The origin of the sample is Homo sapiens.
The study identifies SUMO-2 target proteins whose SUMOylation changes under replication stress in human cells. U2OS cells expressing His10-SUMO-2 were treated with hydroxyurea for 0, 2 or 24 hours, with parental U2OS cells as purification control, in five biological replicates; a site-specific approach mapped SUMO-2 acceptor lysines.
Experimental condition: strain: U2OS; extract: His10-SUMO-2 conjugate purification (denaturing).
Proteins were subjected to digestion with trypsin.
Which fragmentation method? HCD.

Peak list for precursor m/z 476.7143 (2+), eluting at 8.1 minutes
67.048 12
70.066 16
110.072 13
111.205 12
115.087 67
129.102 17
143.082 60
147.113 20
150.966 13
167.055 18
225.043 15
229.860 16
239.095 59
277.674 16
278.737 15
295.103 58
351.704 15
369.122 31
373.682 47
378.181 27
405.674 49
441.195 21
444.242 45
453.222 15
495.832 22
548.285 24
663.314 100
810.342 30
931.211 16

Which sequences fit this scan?
1. AAM[+15.9949]DAVC[+57.0215]AK 99%

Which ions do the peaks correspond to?
a2: 115.087
y1-H2O: 129.102
b2: 143.082
y1: 147.113
y3: 378.181
y7++: 405.674
y8++: 441.195
y5: 548.285
y6: 663.314
y7: 810.342